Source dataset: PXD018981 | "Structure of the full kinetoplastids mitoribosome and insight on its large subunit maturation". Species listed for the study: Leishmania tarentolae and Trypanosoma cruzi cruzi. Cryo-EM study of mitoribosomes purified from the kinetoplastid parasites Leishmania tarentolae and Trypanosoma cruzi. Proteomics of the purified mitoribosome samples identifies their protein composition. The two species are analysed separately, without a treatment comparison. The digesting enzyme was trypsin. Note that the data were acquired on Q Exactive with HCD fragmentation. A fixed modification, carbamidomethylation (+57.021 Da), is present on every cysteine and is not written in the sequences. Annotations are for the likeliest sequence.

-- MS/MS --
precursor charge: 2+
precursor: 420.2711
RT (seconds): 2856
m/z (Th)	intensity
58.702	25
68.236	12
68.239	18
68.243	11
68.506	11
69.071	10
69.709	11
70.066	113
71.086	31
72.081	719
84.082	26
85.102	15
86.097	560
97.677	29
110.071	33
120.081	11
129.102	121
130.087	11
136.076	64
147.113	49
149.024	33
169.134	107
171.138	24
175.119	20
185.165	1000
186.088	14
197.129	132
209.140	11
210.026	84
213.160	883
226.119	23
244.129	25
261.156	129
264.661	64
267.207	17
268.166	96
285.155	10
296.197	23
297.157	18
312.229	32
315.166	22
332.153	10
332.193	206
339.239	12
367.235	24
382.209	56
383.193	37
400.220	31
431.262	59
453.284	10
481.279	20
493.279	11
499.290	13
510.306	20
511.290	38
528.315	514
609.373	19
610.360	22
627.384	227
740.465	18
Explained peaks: 147.11 y1 | 261.16 y2 | 332.19 y3 | 431.26 y4 | 528.32 y5 | 264.66 y5^2 | 627.38 y6 | 740.47 y7 | 213.16 b2 | 312.23 b3 | 129.10 y1-H2O | 130.09 y1-NH3 | 244.13 y2-NH3 | 315.17 y3-NH3 | 511.29 y5-NH3 | 610.36 y6-NH3 | 185.17 a2 | 169.13 int. VP-CO | 186.09 int. AN | 197.13 int. VP | 268.17 int. PVA | 285.16 int. VAN | 296.20 int. VPV | 367.24 int. VPVA | 382.21 int. PVAN | 70.07 P immonium | 72.08 V immonium | 84.08 K-NH3 immonium | 86.10 L/I immonium
What it could be:
1) VIVPVANK (high)
Modified residues: none
Theoretical neutral mass: 838.5276 Da
Precursor mass error: +0.0 ppm
Intensity explained: 88%
Backbone bonds with an ion: 7 of 7
Protein: Enoyl reductase (ER) domain-containing protein (LtaPh_2912000, A0A640KKY4)
Residues: 299-306
Order taken from the database: none